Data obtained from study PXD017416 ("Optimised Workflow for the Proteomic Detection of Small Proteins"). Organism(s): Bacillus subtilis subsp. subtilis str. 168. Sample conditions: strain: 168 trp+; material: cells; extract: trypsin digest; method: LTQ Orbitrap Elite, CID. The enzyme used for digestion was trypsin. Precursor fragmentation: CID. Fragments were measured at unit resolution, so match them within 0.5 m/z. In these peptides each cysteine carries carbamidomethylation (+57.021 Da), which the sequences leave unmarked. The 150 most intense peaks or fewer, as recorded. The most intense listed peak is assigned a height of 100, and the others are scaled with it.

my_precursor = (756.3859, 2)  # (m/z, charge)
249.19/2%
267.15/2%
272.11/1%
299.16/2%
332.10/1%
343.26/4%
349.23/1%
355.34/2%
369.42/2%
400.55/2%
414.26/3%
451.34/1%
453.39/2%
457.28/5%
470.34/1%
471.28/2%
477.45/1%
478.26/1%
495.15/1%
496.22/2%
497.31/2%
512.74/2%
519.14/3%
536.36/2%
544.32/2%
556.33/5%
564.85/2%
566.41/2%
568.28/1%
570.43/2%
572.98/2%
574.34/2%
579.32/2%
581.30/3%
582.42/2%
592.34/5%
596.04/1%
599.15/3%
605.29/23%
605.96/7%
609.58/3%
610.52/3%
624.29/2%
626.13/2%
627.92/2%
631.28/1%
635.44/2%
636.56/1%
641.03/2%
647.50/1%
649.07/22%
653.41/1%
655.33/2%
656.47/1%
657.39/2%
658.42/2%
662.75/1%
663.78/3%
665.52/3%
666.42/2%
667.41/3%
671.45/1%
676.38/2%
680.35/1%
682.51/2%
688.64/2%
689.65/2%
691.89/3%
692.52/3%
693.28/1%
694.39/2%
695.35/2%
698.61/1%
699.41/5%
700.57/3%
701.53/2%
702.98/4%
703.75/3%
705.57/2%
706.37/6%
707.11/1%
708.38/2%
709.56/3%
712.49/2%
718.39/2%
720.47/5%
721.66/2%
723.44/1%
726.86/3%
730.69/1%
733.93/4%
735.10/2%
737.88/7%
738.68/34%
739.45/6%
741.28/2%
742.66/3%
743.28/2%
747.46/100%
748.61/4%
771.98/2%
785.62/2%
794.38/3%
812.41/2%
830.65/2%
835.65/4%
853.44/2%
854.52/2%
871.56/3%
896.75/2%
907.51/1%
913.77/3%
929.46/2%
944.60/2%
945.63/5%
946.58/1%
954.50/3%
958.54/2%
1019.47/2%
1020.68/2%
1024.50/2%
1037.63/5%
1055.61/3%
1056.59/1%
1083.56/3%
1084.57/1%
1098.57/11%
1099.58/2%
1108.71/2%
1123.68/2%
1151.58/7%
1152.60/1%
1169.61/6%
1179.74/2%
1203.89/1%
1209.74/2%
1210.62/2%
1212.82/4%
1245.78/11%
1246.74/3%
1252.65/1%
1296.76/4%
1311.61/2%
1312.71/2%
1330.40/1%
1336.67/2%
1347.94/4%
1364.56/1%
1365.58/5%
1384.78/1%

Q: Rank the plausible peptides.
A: EHFGQQNTINPVK
P(correct): 99%

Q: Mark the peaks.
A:
747.46  precursor-H2O^2
1245.78  y11
1098.57  y10
1151.58  b10-H2O
1169.61  b10
457.28  y4
1365.58  b12
343.26  y3
581.30  b5-H2O
1246.74  y11+i
691.89  y12^2
414.26  b3
1055.61  b9
1099.58  y10+i
570.43  y5
249.19  b2-H2O
1056.59  b9+i

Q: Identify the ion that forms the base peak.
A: What appears at m/z 747.46 is precursor-H2O^2, namely the whole peptide after loss of water.

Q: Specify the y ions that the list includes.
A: y3, y4, y5, y10, y11 and y12.

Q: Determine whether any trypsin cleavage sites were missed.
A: The peptide contains none.